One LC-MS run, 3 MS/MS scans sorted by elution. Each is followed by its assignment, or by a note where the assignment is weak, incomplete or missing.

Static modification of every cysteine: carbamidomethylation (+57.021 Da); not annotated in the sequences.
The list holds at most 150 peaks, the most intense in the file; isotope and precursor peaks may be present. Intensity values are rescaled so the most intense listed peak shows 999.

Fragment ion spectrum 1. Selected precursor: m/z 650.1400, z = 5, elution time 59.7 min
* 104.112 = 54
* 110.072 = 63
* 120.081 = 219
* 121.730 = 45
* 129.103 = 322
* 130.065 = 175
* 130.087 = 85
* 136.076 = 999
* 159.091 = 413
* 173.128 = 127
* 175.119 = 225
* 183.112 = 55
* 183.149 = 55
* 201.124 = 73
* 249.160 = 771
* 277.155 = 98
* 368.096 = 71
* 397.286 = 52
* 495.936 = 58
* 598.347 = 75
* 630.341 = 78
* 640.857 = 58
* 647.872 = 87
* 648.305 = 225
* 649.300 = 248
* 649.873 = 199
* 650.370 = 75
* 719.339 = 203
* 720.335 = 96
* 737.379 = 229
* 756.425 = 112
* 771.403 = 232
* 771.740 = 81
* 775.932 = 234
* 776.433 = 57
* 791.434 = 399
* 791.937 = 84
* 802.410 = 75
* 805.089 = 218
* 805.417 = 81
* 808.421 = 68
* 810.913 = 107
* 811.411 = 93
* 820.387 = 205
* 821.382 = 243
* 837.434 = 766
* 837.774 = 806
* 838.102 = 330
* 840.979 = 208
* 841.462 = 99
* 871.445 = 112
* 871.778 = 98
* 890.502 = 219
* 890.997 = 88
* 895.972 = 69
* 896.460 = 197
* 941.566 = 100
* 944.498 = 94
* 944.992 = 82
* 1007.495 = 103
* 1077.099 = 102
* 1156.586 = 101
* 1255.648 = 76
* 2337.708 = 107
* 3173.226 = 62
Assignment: YLGSLTTPTCDEKVVWTVFREPIQLHR with an M+1 precursor
Assignment confidence: 90%
Competing matches: nothing close
Modifications: only the fixed ones | Theoretical neutral mass: 3244.6703 Da | Bonds covered: 10 of 26 | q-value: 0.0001 | Order not fixed by the main ion series: Y1-L2, G3-T7, C10-K13, W16-T17, F19-H26
Fragment matches: y1 175.119, y9 2+ 598.347, y10 2+ 647.872, y12 2+ 791.434, y13 2+ 840.979, y14 2+ 890.502, y18 2+ 1156.586, y18 3+ 771.403, y19 3+ 805.089, y20 2+ 1255.648, y20 3+ 837.434, b2 277.155, a2 249.160, internal SL-CO 173.128, internal SL-H2O 183.112, internal SL 201.124, imm. H 110.072, imm. F 120.081, imm. Y 136.076, imm. W 159.091, y18 3+ isotope 771.740, y12 2+ isotope 791.937, y19 3+ isotope 805.417, y20 3+ isotope 837.774, y20 3+ 2nd isotope 838.102, y14 2+ isotope 890.997

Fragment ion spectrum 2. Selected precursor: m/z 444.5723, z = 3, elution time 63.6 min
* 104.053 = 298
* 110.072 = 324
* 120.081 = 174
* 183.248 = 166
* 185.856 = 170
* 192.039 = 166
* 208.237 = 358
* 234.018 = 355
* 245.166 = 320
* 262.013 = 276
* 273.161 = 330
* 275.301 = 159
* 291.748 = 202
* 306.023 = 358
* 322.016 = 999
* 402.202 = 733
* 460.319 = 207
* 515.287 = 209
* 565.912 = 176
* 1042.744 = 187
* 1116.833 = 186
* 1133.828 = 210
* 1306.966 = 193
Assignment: unidentified

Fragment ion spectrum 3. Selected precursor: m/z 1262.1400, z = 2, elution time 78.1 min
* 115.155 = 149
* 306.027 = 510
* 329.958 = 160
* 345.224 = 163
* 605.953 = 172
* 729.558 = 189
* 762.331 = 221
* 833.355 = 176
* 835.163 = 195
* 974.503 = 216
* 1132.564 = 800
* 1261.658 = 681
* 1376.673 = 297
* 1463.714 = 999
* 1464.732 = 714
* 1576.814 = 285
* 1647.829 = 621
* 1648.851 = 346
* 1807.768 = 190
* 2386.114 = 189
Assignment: ICNNM(+15.99)LLAISMIGTAEAMNLGIR with an M+1 precursor
Assignment confidence: 90%
Competing matches: nothing close
Modifications: oxidation on M5 | Theoretical neutral mass: 2521.2525 Da | Bonds covered: 8 of 22 | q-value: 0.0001 | Order not fixed by the main ion series: I1-L6, M11-I12, G13-T14, A15-L20, G21-R23
Fragment matches: y3 345.224, y9 974.503, y11 1132.564, y13 1376.673, y14 1463.714, y15 1576.814, y16 1647.829, b6 762.331

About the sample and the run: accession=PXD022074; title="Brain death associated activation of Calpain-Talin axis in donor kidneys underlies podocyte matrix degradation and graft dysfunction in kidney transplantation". Sample origin: Homo sapiens. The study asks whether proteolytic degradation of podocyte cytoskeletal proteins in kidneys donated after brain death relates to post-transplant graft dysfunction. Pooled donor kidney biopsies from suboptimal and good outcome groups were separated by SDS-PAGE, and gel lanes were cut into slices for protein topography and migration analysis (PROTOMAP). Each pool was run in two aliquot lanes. Sample conditions: run type: fraction series; material: kidney cortex biopsy, pooled; fraction: gel slice 17. Protease: trypsin. Instrument for these spectra: Q Exactive HF.